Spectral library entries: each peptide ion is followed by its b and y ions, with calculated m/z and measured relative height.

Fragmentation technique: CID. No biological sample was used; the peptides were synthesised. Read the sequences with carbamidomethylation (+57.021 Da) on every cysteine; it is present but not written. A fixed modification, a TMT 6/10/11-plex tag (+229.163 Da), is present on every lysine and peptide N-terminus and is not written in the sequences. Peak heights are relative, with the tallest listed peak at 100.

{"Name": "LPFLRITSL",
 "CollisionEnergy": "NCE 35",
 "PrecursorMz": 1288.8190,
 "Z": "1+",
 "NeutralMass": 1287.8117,
 "msms": {"440.307": [3, "b2"],"587.375": [25, "b3"],"589.367": [5, "y5"],"700.460": [34, "b4"],"702.451": [11, "y6"],"849.519": [6, "y7"],"856.561": [72, "b5"],"946.572": [53, "y8"],"969.645": [16, "b6"],"1070.692": [23, "b7"],"1157.724": [100, "b8"]}}

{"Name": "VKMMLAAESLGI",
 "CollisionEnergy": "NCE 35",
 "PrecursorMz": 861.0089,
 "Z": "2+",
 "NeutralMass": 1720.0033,
 "msms": {"329.239": [2, "b1"],"518.282": [1, "y5"],"566.853": [19, "b6++"],"589.319": [2, "y6"],"602.372": [26, "b7++"],"660.356": [2, "y7"],"666.893": [70, "b8++"],"686.497": [2, "b2"],"696.893": [8, "y11++"],"710.409": [100, "b9++"],"766.951": [34, "b10++"],"773.440": [2, "y8"],"795.462": [88, "b11++"],"817.537": [5, "b3"],"948.578": [3, "b4"],"1061.661": [6, "b5"],"1132.699": [7, "b6"],"1203.736": [5, "b7"],"1332.778": [4, "b8"],"1392.779": [2, "y11"],"1419.810": [2, "b9"]}}

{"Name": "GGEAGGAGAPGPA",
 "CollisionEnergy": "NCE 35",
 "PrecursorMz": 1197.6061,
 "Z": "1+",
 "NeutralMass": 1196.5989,
 "msms": {"473.256": [6, "b3"],"544.293": [6, "b4"],"601.314": [4, "b5"],"658.336": [7, "b6"],"729.373": [18, "b7"],"786.394": [37, "b8"],"857.431": [100, "b9"],"954.484": [2, "b10"],"1011.506": [14, "b11"],"1108.558": [2, "b12"]}}

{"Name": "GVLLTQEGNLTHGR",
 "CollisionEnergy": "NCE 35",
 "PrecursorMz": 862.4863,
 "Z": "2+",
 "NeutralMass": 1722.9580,
 "msms": {"287.192": [18, "b1"],"369.199": [10, "y3"],"386.260": [62, "b2"],"470.247": [15, "y4"],"499.344": [70, "b3"],"556.776": [3, "y10++"],"583.331": [10, "y5"],"612.428": [77, "b4"],"613.318": [12, "y11++"],"669.860": [8, "y12++"],"697.374": [7, "y6"],"713.476": [37, "b5"],"719.394": [1, "y13++"],"746.920": [7, "b12++"],"754.395": [89, "y7"],"775.430": [16, "b13++"],"841.534": [36, "b6"],"883.438": [33, "y8"],"970.577": [61, "b7"],"1011.497": [30, "y9"],"1027.599": [6, "b8"],"1112.544": [100, "y10"],"1141.641": [22, "b9"],"1225.628": [60, "y11"],"1254.725": [19, "b10"],"1338.712": [61, "y12"],"1355.773": [18, "b11"],"1437.781": [7, "y13"],"1492.832": [7, "b12"],"1549.854": [14, "b13"]}}

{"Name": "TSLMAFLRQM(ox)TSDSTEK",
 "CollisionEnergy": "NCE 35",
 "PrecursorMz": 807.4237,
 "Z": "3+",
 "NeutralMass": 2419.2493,
 "msms": {"376.276": [29, "y1"],"575.336": [14, "b8++"],"693.398": [100, "y4"],"733.412": [29, "b5"],"770.896": [29, "y11++"],"864.437": [86, "b13++"],"880.480": [29, "b6"],"895.457": [14, "y6"],"1022.998": [29, "b16++"]}}